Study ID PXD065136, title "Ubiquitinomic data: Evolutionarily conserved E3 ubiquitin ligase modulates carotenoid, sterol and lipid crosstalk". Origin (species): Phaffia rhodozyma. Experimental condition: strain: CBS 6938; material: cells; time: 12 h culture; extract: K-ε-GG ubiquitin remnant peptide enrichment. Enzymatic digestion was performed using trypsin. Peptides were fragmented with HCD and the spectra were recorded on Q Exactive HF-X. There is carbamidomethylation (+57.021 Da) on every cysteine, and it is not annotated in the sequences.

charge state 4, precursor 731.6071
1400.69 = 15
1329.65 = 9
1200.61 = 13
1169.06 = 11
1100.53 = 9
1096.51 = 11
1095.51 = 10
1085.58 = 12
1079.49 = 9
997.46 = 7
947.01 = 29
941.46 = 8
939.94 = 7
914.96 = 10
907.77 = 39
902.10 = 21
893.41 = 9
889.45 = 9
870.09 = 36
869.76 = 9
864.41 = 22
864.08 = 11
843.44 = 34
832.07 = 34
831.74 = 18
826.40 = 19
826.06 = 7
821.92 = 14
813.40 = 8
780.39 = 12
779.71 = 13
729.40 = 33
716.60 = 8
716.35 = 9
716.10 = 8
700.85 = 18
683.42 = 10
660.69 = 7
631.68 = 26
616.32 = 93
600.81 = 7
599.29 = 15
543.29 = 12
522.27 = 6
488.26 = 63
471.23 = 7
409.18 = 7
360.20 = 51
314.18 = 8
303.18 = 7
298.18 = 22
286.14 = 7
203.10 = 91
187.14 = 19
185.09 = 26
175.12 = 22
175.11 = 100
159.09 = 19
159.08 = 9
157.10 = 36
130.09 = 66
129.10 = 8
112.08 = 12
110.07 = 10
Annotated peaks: 175.12 (y1 +R); 303.18 (y2 +Q); 360.20 (y3 +G); 488.26 (y4 +Q); 616.32 (y5 +Q); 729.40 (y6 +I); 843.44 (y7 +N); 1085.58 (y8 +K[GG]); 543.29 (y8++); 1200.61 (y9 +D); 600.81 (y9++); 1329.65 (y10 +E); 1400.69 (y11 +A); 700.85 (y11++); 821.92 (y12++ +K[GG]); 914.96 (y13++ +W); 1100.53 (y16++ +NEQ); 1169.06 (y17++ +H); 779.71 (y17+++); 831.74 (y19+++ +GV); 870.09 (y20+++ +D); 907.77 (y21+++ +I); 941.46 (y22+++ +T); 203.10 (b2 +TT); 1095.51 (b10); 471.23 (y4-NH3); 599.29 (y5-NH3); 813.40 (y12-NH3++); 185.09 (b2-H2O); 298.18 (b3-H2O); 175.11 (a2); 129.10 (internal GV-CO); 157.10 (internal GV); 286.14 (internal IDG); 314.18 (internal K[GG]A); 409.18 (internal DGVH); 110.07 (H immonium); 159.09 (W immonium); 832.07 (y19+++ isotope); 1096.51 (b10 isotope)
Ranking:
1. TTIDGVHNEQWK[GG]AEDK[GG]NIQQGQR (0.90)
Modifications: a diglycine remnant of ubiquitin on K12 and a diglycine remnant of ubiquitin on K16
Molecular formula: C121H191N41O44
Monoisotopic mass: 2922.3969 Da
Species: Phaffia rhodozyma